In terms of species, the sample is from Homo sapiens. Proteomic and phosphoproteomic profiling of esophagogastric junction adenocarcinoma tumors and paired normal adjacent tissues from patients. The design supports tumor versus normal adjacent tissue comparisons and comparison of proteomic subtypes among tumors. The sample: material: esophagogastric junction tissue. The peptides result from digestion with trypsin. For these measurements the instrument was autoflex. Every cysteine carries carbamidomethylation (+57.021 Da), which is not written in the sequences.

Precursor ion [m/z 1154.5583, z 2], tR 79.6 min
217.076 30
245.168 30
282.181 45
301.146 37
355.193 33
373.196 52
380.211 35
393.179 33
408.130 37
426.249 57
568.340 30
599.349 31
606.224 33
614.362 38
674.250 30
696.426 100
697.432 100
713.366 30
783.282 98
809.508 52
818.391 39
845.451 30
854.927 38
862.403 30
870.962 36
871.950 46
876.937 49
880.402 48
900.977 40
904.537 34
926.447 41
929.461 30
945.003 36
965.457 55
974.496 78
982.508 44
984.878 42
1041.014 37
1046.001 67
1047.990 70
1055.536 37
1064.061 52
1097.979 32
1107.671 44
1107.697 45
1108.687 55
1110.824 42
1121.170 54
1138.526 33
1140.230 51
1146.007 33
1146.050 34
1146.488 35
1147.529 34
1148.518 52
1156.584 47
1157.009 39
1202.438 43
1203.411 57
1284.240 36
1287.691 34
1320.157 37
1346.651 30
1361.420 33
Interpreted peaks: {"y6": 696.426, "y7": 809.508, "y16^2": 871.950, "b7": 783.282, "b11": 1202.438, "y3-18": 355.193, "p-17^2": 1146.050}
Candidates, best first:
- TGMFEGCTTGCPSLLPILEPK (0.90)
Modified residues: only the fixed ones | Formula: C100H162N24O32S3 | Theoretical neutral mass: 2307.0949 Da | Mass error: +3.1 ppm | Explained intensity: 14% | Source protein: Epidermal retinol dehydrogenase 2 (SDR16C5, Q8N3Y7) | Protein positions: 228-248 | Species: Homo sapiens